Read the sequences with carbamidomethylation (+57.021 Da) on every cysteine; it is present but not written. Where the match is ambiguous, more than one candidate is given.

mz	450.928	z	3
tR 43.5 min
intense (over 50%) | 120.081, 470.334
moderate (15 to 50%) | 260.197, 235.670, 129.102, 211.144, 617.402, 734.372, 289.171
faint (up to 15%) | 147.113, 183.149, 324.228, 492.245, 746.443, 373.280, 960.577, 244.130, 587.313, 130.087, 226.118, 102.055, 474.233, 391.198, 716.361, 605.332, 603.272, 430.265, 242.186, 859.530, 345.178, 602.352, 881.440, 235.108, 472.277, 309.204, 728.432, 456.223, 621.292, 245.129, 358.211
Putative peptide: FDKTIEFPILK (confidence 99%)
Theoretical neutral mass: 1349.7595 Da; Measured neutral mass: 1349.762 Da; Cleavage: one end was not made by the enzyme
Fragment assignments: F immonium = 120.081, y4 = 470.334, y2 = 260.197, y4(2+) = 235.670, y1-H2O = 129.102, PI internal = 211.144, y5 = 617.402, b6 = 734.372, y1 = 147.113, PI-CO internal = 183.149, PIL internal = 324.228, b4 = 492.245, y6 = 746.443, y3 = 373.280, y8 = 960.577, DK internal = 244.130, b5-H2O = 587.313, y1-NH3 = 130.087, E immonium = 102.055, b4-H2O = 474.233, b3 = 391.198, b6-H2O = 716.361, b5 = 605.332, y7(2+) = 430.265, y2-H2O = 242.186, y7 = 859.530, DKT internal = 345.178, y10(2+) = 602.352, b7 = 881.440, a2 = 235.108, y8-NH3(2+) = 472.277, y5(2+) = 309.204, y6-H2O = 728.432, FP internal = 245.129, FPI internal = 358.211

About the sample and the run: Sample conditions: run type: standard; material: synthetic tryptic peptide pool. The measurements used Orbitrap Fusion ETD as the mass spectrometer and HCD for fragmentation. Sample: chemically synthesised peptides.